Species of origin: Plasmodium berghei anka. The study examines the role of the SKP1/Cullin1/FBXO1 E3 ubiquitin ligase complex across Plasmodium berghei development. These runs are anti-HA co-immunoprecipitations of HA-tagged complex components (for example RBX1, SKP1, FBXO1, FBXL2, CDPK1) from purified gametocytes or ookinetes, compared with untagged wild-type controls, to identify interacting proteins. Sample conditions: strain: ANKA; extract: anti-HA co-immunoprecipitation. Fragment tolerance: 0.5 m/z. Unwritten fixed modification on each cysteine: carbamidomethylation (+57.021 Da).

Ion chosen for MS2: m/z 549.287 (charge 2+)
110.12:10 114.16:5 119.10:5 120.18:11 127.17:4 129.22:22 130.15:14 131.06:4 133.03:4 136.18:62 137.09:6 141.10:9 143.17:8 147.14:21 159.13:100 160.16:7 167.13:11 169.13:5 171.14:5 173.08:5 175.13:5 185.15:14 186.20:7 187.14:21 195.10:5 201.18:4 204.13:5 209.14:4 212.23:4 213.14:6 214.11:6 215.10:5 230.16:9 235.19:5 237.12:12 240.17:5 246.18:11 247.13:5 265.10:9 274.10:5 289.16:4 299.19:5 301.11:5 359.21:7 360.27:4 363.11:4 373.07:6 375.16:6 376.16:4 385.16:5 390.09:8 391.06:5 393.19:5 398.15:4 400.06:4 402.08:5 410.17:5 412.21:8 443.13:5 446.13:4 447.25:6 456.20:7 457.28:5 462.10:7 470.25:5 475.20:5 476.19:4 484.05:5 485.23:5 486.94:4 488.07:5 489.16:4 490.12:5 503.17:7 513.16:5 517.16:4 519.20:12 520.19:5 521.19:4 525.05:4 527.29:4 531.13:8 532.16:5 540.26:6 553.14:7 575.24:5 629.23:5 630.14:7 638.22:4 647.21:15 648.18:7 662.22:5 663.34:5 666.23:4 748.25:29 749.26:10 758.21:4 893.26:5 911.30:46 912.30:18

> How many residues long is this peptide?
9 residues long.

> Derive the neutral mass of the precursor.
1096.559 Da, calculated as (m/z − 1.00728) × 2.

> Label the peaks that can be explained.
y1	147.14
y2	246.18
y3	359.21
y4	519.20
y5	647.21
y6	748.25
y7	911.30
b2	187.14
a2	159.13
imm Y	136.18
y4 isotope	520.19
y5 isotope	648.18
y6 isotope	749.26
y7 isotope	912.30

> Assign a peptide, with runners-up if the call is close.
SVYTQCIVK [99%]